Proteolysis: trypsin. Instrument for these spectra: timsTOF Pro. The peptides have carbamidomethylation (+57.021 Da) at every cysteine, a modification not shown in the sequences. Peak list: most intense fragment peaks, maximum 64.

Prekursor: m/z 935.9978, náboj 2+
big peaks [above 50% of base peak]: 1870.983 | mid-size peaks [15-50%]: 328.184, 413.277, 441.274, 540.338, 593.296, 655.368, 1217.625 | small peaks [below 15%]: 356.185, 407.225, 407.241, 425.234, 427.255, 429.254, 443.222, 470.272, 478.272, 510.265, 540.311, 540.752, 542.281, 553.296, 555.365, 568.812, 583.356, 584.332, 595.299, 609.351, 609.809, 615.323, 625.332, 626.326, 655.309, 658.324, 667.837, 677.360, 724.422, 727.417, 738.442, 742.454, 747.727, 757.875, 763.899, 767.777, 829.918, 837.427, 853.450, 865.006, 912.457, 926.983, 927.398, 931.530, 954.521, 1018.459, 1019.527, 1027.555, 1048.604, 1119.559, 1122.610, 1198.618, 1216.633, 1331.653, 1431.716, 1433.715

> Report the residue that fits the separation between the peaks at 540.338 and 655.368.
Taking the difference yields 115.030, in agreement with aspartate (D), residue mass 115.027.

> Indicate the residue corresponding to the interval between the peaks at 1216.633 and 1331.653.
A gap of 115.020 fits aspartate (D), residue mass 115.027.

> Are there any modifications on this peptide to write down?
Yes (oxidation on M16).

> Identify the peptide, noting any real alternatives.
VLDIVDPTPQTVDALM(+15.99)K [confident, 99%]

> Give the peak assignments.
mz,ion
328.18,b3
407.23,y3
413.28,a4
441.27,b4
478.27,y4
540.34,b5
593.30,y5
655.37,b6
763.90,y14-17^2+
829.92,y15^2+
853.45,b8
926.98,p-18^2+
954.52,y9-64
1119.56,y10
1198.62,y11-18
1216.63,y11
1331.65,y12
1870.98,p

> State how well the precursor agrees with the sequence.
The deviation from the calculated m/z of 935.9952 is +2.8 ppm.